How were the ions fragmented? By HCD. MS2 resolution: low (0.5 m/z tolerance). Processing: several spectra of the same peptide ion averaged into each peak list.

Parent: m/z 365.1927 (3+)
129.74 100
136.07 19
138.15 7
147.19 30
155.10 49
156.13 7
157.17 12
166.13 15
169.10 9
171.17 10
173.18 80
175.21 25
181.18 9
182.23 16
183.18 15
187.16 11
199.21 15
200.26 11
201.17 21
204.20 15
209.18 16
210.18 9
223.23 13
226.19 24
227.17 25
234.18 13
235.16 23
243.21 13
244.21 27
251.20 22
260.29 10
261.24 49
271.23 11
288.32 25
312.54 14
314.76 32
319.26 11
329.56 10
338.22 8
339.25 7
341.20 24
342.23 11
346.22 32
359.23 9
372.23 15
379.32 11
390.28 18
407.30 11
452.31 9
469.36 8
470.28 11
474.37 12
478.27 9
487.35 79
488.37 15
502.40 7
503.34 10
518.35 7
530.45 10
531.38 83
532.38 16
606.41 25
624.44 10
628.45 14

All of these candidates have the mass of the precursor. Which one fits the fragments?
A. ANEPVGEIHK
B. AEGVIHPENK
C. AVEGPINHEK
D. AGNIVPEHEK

AEGVIHPENK, candidate B. b and y ions with a match: 6 for A, 10 for B, 4 for C and 5 for D.

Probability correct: 0.99
Assignments:
ion	m/z
b3++	129.74
y1+	147.19
a2+	173.18
b2+	201.17
y2-H2O+	243.21
y2-NH3+ or y4++	244.21
y2+	261.24
y3-H2O+	372.23
y3+	390.28
y4-H2O+	469.36
b5+ or y4-NH3+	470.28
b9++	474.37
y4+	487.35
y4+ M+1	488.37
y5+	624.44